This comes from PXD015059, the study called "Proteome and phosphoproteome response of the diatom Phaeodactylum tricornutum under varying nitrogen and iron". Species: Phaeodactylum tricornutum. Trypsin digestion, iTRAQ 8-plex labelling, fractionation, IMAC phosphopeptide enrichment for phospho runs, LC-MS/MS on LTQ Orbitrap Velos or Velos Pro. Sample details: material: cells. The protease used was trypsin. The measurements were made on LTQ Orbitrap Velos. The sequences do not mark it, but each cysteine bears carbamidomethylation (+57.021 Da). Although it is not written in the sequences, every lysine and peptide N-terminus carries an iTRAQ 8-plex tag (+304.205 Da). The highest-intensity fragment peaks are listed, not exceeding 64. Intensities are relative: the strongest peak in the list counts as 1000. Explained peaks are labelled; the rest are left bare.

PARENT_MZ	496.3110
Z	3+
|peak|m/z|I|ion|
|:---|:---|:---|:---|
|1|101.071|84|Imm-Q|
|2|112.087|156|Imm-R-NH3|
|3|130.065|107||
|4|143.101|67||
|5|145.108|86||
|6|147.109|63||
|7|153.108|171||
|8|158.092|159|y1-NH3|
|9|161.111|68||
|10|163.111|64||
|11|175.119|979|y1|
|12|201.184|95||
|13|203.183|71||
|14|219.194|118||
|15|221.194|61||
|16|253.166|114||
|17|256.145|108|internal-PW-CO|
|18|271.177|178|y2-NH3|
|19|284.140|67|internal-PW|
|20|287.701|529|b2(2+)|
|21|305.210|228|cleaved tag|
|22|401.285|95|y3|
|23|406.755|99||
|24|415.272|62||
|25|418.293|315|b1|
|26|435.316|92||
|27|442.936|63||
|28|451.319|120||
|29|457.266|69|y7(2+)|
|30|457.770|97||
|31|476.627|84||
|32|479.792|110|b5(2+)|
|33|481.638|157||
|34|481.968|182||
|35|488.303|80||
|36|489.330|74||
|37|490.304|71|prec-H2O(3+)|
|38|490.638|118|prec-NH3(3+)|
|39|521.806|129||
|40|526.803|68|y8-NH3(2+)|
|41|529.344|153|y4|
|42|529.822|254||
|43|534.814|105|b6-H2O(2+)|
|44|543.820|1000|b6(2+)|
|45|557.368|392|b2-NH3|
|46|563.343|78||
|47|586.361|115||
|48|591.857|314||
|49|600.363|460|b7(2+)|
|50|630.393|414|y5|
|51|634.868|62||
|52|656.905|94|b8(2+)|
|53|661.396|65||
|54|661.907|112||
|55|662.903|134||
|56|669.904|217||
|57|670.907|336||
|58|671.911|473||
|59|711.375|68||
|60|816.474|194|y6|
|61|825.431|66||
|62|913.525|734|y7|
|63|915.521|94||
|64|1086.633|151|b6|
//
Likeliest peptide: LRPWTQILR (confidence 99%)
Modified residues: only the fixed ones
Elemental formula: C62[13C]7H115N20[15N]O15
Theoretical neutral mass: 1485.9087 Da
Intensity explained: 60%
Bond coverage: 8 of 8
Source protein: tRNA(Phe) (4-demethylwyosine(37)-C(7)) aminocarboxypropyltransferase (PTTT1_LOCUS16734, A0A8J9X5J2)
Taxon: Phaeodactylum tricornutum
Order not shown by the fragments: none